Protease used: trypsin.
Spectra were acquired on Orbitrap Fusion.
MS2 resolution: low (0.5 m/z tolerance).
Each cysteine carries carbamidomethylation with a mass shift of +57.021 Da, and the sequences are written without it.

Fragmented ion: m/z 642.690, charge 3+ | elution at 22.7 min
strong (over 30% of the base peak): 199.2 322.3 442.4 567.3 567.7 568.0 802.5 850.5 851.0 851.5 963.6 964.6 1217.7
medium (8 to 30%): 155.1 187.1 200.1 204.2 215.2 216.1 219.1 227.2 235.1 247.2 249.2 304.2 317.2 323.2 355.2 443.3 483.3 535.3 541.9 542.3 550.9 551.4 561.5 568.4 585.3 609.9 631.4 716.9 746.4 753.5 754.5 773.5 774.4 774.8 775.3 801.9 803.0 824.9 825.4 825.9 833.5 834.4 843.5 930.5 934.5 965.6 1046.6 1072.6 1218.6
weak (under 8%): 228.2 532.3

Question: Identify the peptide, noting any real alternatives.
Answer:
1. LLPGLSKPADTSDSQVLGK (confidence 0.99)

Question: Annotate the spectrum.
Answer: 187.1: y2-17 | 199.2: a2 | 204.2: y2 | 227.2: b2 | 317.2: y3 | 355.2: b7(2+) | 535.3: y16(3+) | 567.3: y17(3+) | 631.4: y6 | 716.9: y14(2+) | 746.4: y7 | 773.5: y15(2+) | 801.9: y16(2+) | 833.5: y8 | 850.5: y17(2+) | 934.5: y9 | 1217.7: y12 | 1218.6: y12 M+1